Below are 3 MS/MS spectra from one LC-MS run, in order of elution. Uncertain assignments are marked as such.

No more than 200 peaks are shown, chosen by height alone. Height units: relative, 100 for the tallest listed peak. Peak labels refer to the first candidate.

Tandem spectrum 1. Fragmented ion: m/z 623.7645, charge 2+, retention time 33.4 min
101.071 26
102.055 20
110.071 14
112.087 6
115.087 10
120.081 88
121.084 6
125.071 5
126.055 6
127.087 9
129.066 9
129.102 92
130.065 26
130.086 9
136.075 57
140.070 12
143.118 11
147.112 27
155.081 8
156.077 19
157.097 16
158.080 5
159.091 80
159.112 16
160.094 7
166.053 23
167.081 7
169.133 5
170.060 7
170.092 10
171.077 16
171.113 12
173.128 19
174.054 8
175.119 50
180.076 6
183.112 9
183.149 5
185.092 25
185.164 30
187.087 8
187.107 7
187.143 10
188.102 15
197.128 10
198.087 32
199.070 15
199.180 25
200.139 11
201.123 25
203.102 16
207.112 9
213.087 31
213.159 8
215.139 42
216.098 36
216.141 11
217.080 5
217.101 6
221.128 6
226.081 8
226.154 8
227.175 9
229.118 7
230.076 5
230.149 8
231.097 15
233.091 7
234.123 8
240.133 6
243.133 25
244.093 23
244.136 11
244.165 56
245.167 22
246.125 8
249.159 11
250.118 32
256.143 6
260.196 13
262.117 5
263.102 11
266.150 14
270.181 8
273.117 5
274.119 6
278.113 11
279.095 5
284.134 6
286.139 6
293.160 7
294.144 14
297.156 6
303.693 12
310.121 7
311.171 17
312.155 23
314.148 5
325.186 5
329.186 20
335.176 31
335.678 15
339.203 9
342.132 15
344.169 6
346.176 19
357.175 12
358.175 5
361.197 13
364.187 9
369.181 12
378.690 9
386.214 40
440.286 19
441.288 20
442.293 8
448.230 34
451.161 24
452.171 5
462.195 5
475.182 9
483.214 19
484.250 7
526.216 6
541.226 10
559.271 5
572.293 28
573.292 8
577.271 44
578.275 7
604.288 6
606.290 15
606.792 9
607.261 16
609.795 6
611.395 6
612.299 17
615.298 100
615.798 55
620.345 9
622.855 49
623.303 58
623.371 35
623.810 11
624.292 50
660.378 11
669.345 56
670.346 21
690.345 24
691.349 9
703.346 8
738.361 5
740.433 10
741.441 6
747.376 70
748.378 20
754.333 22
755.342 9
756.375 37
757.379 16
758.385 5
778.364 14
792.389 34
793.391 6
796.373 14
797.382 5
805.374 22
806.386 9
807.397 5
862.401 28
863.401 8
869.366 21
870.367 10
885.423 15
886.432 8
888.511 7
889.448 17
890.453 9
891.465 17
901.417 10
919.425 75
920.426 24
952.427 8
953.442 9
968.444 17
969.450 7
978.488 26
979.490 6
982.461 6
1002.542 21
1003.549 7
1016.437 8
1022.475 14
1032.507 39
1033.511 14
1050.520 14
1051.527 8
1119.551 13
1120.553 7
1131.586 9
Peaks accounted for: 166.05 y1 +M[Oxidation], 451.16 y4 +PGM, 607.26 y5 +R, 754.33 y6 +F, 869.37 y7 +D, 1016.44 y8 +F, 231.10 b2 +ET, 796.37 b6, 952.43 y8-CH4SO, 213.09 b2-H2O, 475.18 b4-H2O, 778.36 b6-H2O, 102.06 a1, 203.10 a2, 112.09 immonium R-NH3, 120.08 immonium F, 121.08 immonium F iso1, 755.34 y6 iso1, 797.38 b6 iso1, 870.37 y7 iso1
Peptide call: ETFDFRPGMM[Oxidation]
Match confidence: 60%
Lower-ranked matches: ETFDFRPGM[Oxidation]M - 10%

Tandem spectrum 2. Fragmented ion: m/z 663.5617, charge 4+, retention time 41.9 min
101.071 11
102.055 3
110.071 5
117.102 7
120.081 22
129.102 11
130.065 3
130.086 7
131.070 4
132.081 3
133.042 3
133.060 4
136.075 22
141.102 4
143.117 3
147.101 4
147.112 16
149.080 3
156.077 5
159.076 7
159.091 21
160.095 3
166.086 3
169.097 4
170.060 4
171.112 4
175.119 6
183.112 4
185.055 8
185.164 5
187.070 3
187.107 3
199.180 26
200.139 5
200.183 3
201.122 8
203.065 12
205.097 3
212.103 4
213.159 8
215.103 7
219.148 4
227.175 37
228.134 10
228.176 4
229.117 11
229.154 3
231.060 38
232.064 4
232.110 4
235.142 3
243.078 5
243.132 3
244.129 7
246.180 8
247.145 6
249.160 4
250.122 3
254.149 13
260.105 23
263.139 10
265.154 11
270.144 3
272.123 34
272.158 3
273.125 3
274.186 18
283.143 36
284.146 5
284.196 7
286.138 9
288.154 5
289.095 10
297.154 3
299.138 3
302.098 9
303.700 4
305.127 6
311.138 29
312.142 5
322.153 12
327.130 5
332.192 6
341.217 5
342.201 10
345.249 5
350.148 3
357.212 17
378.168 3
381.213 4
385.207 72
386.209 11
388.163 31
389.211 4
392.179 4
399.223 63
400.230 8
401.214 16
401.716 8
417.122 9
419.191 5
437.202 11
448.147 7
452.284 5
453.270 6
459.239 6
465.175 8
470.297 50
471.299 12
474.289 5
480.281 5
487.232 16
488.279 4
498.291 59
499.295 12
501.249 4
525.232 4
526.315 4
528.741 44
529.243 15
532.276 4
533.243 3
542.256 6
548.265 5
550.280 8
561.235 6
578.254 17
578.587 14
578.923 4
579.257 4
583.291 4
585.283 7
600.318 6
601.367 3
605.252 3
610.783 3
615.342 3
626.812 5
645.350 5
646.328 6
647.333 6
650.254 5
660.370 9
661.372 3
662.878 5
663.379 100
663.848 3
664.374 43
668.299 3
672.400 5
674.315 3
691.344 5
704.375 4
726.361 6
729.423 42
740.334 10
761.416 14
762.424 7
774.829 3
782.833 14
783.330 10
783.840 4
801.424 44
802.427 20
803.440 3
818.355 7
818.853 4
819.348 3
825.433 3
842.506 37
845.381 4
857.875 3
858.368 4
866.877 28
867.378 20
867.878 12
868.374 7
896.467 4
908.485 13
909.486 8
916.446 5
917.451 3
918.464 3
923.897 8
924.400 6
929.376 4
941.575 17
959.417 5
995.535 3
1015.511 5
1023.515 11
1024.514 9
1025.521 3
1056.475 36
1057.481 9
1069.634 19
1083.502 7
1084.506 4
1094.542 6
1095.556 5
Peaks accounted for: 147.11 y1 +K, 332.19 y3 +GQ, 548.27 y5 +SE, 647.33 y6 +V, 1083.50 y10, 542.26 y10++, 610.78 y11++ +H, 668.30 y12++ +D, 782.83 y14++ +ND, 818.36 y15++ +A, 866.88 y16++ +P, 923.90 y17++ +N, 350.15 b2 +WY, 465.18 b3 +D, 578.25 b4 +L, 691.34 b5 +L, 1015.51 b8 +LNP, 129.10 y1-H2O, 130.09 y1-NH3, 857.88 y16-H2O++, 858.37 y16-NH3++, 322.15 a2, 101.07 immonium Q, 102.06 immonium E, 110.07 immonium H, 136.08 immonium Y, 159.09 immonium W, 160.10 immonium W iso1, 579.26 b4 iso1, 783.33 y14++ iso1, 818.85 y15++ iso1, 819.35 y15++ iso2, 867.38 y16++ iso1, 867.88 y16++ iso2, 868.37 y16++ iso3, 924.40 y17++ iso1, 1084.51 y10 iso1
Peptide call: WYDLLLNPANDDHPSHDVSEGQK with an M+1 precursor
Match confidence: 90%
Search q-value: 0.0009

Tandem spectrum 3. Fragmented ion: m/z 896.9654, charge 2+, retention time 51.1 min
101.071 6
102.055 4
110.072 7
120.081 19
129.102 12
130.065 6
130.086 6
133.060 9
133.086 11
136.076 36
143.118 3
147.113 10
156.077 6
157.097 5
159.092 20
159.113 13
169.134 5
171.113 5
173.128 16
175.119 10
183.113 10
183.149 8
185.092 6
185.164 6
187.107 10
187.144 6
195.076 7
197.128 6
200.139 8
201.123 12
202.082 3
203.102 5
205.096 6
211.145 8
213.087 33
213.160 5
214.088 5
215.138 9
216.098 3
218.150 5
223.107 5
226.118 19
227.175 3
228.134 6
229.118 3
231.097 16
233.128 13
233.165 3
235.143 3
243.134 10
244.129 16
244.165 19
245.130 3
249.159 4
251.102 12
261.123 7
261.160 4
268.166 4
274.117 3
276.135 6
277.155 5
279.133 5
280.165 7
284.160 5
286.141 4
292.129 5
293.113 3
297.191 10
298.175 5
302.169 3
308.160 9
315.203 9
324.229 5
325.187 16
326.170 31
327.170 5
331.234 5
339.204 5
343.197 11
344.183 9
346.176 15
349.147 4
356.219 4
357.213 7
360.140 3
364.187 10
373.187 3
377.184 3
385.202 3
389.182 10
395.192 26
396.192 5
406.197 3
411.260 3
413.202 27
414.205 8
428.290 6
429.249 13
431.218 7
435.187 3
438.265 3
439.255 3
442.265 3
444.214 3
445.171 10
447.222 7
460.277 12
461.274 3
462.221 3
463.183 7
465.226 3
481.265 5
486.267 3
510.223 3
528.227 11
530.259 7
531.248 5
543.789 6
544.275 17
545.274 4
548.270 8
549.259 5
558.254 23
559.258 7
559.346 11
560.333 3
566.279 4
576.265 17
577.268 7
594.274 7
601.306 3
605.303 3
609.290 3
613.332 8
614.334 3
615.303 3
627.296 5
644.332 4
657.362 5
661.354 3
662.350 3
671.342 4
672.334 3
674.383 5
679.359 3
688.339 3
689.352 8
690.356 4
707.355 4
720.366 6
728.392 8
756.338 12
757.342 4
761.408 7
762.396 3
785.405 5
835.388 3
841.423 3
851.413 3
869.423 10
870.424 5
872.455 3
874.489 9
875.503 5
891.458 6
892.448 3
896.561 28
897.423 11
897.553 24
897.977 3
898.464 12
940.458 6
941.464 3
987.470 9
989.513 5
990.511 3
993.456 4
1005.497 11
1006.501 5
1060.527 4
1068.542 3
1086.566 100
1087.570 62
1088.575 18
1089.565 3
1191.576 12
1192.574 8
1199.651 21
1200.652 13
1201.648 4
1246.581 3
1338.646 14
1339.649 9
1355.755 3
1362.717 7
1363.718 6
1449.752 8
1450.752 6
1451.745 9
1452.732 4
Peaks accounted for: 147.11 y1 +K, 218.15 y2 +A, 331.23 y3 +L, 460.28 y4 +E, 559.35 y5 +V, 761.41 y7 +SD, 874.49 y8 +L, 989.51 y9 +D, 1086.57 y10 +P, 543.79 y10++, 1199.65 y11 +L, 1362.72 y12 +Y, 1449.75 y13 +S, 231.10 b2 +ET, 344.18 b3 +L, 431.22 b4 +S, 594.27 b5 +Y, 707.36 b6 +L, 129.10 y1-H2O, 130.09 y1-NH3, 200.14 y2-H2O, 201.12 y2-NH3, 442.27 y4-H2O, 1068.54 y10-H2O, 213.09 b2-H2O, 326.17 b3-H2O, 413.20 b4-H2O, 576.27 b5-H2O, 689.35 b6-H2O, 102.06 a1, 203.10 a2, 566.28 a5, 284.16 int(TLS-H2O), 302.17 int(TLS), 346.18 int(LSY-H2O), 364.19 int(LSY), 439.26 int(LPDL), 528.23 int(PDLSD), 627.30 int(PDLSDV), 136.08 immonium Y, 214.09 b2-H2O iso1, 414.21 b4-H2O iso1, 577.27 b5-H2O iso1, 690.36 b6-H2O iso1, 990.51 y9 iso1, 1087.57 y10 iso1, 1088.58 y10 iso2, 1200.65 y11 iso1, 1201.65 y11 iso2, 1363.72 y12 iso1, 1450.75 y13 iso1, 1451.75 y13 iso2
Peptide call: ETLSYLPDLSDVELAK
Match confidence: 99%
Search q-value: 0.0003; Cleavage: one end was not made by the enzyme

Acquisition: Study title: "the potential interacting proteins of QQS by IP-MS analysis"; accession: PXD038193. Taxon: Arabidopsis thaliana. The study looks for proteins that interact with QQS in Arabidopsis anthers at flower stages 12-15. Anthers from plants overexpressing tagged QQS (35S:QQS-Flag or 35S:QQS-GFP) and from wild type were immunoprecipitated with anti-FLAG or anti-GFP and analysed by MS. Wild type serves as the background control for each tag. Anthers at flower stages 12-15 were collected; proteins were immunoprecipitated via the FLAG or GFP tag and analysed by LC-MS/MS on an LTQ instrument. Sample conditions: material: anthers; time: flower stage 12-15; genotype: wild type; extract: anti-FLAG immunoprecipitation. enzyme=trypsin. These are HCD spectra acquired on LTQ.